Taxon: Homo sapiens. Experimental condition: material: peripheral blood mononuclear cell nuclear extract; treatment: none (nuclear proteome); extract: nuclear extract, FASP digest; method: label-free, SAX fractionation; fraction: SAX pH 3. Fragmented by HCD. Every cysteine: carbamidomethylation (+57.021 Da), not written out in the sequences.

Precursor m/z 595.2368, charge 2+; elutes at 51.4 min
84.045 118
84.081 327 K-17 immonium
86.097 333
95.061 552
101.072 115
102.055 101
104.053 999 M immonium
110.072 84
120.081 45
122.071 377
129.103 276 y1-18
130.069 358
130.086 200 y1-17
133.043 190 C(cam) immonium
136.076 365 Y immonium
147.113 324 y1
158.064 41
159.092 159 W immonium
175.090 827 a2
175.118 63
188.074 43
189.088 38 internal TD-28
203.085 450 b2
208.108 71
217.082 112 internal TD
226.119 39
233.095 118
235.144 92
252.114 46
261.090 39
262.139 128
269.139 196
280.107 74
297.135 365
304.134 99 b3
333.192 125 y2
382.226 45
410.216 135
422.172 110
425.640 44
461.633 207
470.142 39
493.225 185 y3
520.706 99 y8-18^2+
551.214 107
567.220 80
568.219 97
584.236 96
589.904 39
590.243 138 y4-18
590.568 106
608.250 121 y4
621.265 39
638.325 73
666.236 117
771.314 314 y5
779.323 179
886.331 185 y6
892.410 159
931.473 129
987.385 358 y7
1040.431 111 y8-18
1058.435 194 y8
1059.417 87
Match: MATDYDCWK
Posterior probability: 99%
Modifications: only the fixed ones
Error: +0.9 ppm
Intensity explained: 54%
Backbone bonds with an ion: 8 of 8
Protein's organism: Homo sapiens
Precursor neutral mass: 1188.459 Da